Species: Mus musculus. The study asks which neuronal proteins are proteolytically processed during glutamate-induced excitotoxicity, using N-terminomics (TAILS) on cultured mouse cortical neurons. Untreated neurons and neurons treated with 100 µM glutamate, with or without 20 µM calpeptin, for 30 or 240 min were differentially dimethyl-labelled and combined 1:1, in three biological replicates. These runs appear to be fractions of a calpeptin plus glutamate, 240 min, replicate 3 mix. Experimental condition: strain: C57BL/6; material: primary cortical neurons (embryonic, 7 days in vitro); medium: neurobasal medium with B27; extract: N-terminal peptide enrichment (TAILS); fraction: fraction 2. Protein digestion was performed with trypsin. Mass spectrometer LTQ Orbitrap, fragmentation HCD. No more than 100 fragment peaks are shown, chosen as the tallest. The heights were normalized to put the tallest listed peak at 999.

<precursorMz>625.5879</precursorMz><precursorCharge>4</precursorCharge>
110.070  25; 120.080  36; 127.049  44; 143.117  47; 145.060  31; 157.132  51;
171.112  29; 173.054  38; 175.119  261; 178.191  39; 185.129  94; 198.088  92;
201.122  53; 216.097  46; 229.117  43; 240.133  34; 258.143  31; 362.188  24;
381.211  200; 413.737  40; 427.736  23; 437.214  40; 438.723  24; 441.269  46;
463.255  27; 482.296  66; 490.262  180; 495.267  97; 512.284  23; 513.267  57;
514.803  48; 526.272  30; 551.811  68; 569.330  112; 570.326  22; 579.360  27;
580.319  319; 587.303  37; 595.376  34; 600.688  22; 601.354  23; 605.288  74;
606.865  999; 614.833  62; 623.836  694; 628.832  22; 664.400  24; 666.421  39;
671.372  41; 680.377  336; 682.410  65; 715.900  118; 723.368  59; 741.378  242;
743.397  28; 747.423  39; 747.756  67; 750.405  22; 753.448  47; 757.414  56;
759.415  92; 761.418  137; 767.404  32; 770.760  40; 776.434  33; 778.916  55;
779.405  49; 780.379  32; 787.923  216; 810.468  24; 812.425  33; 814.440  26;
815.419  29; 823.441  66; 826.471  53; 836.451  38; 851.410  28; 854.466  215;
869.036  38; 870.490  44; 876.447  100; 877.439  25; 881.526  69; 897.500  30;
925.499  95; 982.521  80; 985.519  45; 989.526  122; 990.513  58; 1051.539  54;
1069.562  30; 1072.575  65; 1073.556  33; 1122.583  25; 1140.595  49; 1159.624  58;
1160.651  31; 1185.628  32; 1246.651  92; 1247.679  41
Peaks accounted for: y1 = 175.119, y4 = 490.262, y5 = 605.288, y6 = 761.418, y6++ = 381.211, y7 = 876.447, y7++ = 438.723, y8 = 989.526, y8++ = 495.267, y9++ = 551.811, y10 = 1159.624, y10++ = 580.319, y11++ = 623.836, y12++ = 680.377, y13++ = 715.900, y14++ = 759.415, y15++ = 787.923, y16++ = 823.441, y21+++ = 747.423, y22+++ = 776.434, b2 = 173.054, b5 = 513.267, b7 = 741.378, b8 = 854.466, b8++ = 427.736, b9 = 925.499, b9++ = 463.255, b10 = 982.521, b11 = 1069.562, b12 = 1140.595, y11-H2O++ = 614.833, y12-H2O++ = 671.372, y14-H2O++ = 750.405, y15-H2O++ = 778.916, y15-NH3++ = 779.405, y16-H2O++ = 814.440, y19-NH3++ = 985.519, b7-H2O = 723.368, b7-H2O++ = 362.188, b8-H2O = 836.451, b11-H2O = 1051.539, b11-H2O++ = 526.272, b12-H2O = 1122.583, a2 = 145.060, a8 = 826.471, a9 = 897.500, int(GI-CO) = 143.117, int(LA-CO) = 157.132, int(GI) = 171.112, int(LA) = 185.129, int(AGS-H2O) = 198.088, int(LS) = 201.122, int(AGS) = 216.097, int(ID) = 229.117, int(LSG-H2O) = 240.133, int(LSG) = 258.143, int(PK(+28.03)ID) = 482.296, int(PK(+28.03)IDLA) = 666.421, y21+++ iso1 = 747.756
Proposed peptide: GDSPK(+28.03)IDLAGSALSGILDK(+28.03)DLSDR
Reliability: probable
Modified residues: dimethylation on K5 and dimethylation on K19
Theoretical neutral mass: 2498.3228 Da
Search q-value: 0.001
Protein's organism: Mus musculus
Measured neutral mass: 2498.322 Da
Stretches of unproven order: G1-D2, P4-K5, I6-D7, L21-D23